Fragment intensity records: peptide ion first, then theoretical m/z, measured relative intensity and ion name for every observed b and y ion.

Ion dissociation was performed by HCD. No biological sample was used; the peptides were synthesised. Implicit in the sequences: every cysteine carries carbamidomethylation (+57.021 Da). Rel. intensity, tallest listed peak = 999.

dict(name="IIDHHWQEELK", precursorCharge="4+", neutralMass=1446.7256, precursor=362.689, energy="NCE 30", productMz=[147.113, 227.175, 240.134, 260.197, 308.664, 342.202, 389.239, 401.703, 407.860, 445.554, 465.733, 479.261, 485.243, 518.282, 553.773, 594.775, 611.286, 616.320, 646.341, 802.399, 832.420, 969.479], h=[999, 66, 13, 660, 43, 13, 114, 14, 14, 18, 69, 55, 173, 140, 127, 14, 225, 160, 68, 46, 143, 91], label=["y1", "b2", "b4²⁺", "y2", "b5²⁺", "b3", "y3", "b6²⁺", "y9³⁺", "y10³⁺", "b7²⁺", "b4", "y7²⁺", "y4", "y8²⁺", "b9²⁺", "y9²⁺", "b5", "y5", "b6", "y6", "y7"])

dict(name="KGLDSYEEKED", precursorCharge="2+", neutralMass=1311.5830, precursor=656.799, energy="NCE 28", productMz=[134.045, 186.124, 263.087, 299.208, 391.182, 414.235, 501.267, 520.225, 525.759, 590.280, 649.268, 664.330, 793.373, 812.331, 899.363, 922.415, 1014.390, 1050.510, 1127.474, 1184.495], h=[27, 39, 127, 63, 209, 238, 42, 144, 54, 999, 54, 103, 232, 32, 109, 427, 54, 240, 26, 109], label=["y1", "b2", "y2", "b3", "y3", "b4", "b5", "y4", "b9²⁺", "b10²⁺", "y5", "b6", "b7", "y6", "y7", "b8", "y8", "b9", "y9", "y10"])

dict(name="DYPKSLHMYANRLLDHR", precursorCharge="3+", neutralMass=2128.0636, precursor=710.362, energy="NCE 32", productMz=[175.119, 279.098, 312.178, 579.312, 591.277, 644.833, 653.373, 704.361, 713.362, 769.904, 813.420, 841.420, 851.940, 877.468, 909.454, 925.994, 972.461], h=[190, 36, 999, 46, 11, 62, 18, 59, 197, 98, 426, 14, 80, 199, 163, 320, 13], label=["y1", "b2", "y2", "y9²⁺", "b5", "y10²⁺", "y5", "b6", "y11²⁺", "y12²⁺", "y13²⁺", "b7", "b14²⁺", "y14²⁺", "b15²⁺", "y15²⁺", "b8"])

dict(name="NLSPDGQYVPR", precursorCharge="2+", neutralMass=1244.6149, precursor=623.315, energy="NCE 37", productMz=[175.119, 228.134, 272.172, 315.166, 371.240, 466.235, 509.751, 534.303, 662.362, 719.383, 834.410, 931.463, 1018.495], h=[64, 597, 312, 111, 87, 147, 20, 167, 43, 786, 285, 999, 538], label=["y1", "b2", "y2", "b3", "y3", "y8²⁺", "y9²⁺", "y4", "y5", "y6", "y7", "y8", "y9"])

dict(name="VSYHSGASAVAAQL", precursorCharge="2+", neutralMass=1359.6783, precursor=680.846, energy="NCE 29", productMz=[132.102, 187.108, 260.160, 331.198, 402.235, 430.698, 480.233, 487.230, 501.303, 515.751, 551.270, 574.262, 615.299, 631.283, 702.321, 789.353, 860.390, 959.458, 1030.495, 1101.532, 1229.591], h=[63, 15, 575, 164, 91, 422, 633, 127, 28, 674, 147, 78, 50, 42, 211, 152, 795, 999, 855, 666, 46], label=["y1", "b2", "y2", "y3", "y4", "b9²⁺", "b10²⁺", "b4", "y5", "b11²⁺", "b12²⁺", "b5", "b13²⁺", "b6", "b7", "b8", "b9", "b10", "b11", "b12", "b13"])

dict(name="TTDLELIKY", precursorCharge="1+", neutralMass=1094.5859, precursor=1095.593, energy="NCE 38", productMz=[182.081, 203.103, 310.176, 318.130, 423.260, 431.214, 560.256, 673.340], h=[18, 151, 248, 999, 22, 365, 275, 55], label=["y1", "b2", "y2", "b3", "y3", "b4", "b5", "b6"])

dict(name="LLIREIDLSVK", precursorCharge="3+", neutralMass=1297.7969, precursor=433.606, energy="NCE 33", productMz=[147.113, 227.175, 246.181, 333.213, 446.297, 480.280, 536.822, 561.324, 593.364, 625.403, 853.514], h=[658, 168, 234, 143, 306, 76, 999, 103, 883, 80, 115], label=["y1", "b2", "y2", "y3", "y4", "y8²⁺", "y9²⁺", "y5", "y10²⁺", "b5", "b7"])

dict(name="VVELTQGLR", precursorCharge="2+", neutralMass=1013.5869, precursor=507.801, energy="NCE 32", productMz=[175.119, 199.144, 237.145, 287.669, 288.203, 328.187, 344.211, 345.224, 408.732, 441.271, 458.267, 473.283, 542.318, 574.331, 687.415, 816.457, 915.526], h=[70, 351, 3, 22, 14, 133, 4, 111, 3, 11, 6, 112, 5, 359, 364, 999, 100], label=["y1", "b2", "y4²⁺", "y5²⁺", "y2", "b3", "y6²⁺", "y3", "y7²⁺", "b4", "y8²⁺", "y4", "b5", "y5", "y6", "y7", "y8"])